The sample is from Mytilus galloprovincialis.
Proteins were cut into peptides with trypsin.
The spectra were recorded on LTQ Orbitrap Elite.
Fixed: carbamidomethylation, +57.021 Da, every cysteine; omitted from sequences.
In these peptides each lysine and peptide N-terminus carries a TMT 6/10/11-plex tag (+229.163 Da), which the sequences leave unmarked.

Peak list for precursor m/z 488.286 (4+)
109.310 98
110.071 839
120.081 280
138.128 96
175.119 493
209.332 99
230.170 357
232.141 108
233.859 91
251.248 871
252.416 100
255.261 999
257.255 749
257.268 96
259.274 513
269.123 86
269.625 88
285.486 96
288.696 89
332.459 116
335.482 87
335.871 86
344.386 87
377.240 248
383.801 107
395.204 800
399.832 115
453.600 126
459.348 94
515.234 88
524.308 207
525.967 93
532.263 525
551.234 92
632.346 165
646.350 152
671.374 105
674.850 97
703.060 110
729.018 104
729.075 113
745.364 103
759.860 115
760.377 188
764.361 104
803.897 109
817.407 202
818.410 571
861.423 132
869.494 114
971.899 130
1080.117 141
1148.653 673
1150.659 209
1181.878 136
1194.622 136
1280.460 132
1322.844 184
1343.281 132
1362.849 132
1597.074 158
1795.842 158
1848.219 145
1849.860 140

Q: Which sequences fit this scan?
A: FLKELTDIHYGR
Chance of being right: 99%

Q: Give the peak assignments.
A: imm(H) (110.071), y3 (395.204), y4 (532.263), y1 (175.119), cleaved tag (230.170), imm(F) (120.081), b1 (377.240), y6 (760.377), y7 (861.423), y2 (232.141), y4-NH3 (515.234)

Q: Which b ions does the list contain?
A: b1.

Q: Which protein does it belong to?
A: Branched-chain-amino-acid aminotransferase (MGAL_10B058119, A0A8B6BGF5), residues 371 to 382; number of other genes with the same peptide: 1.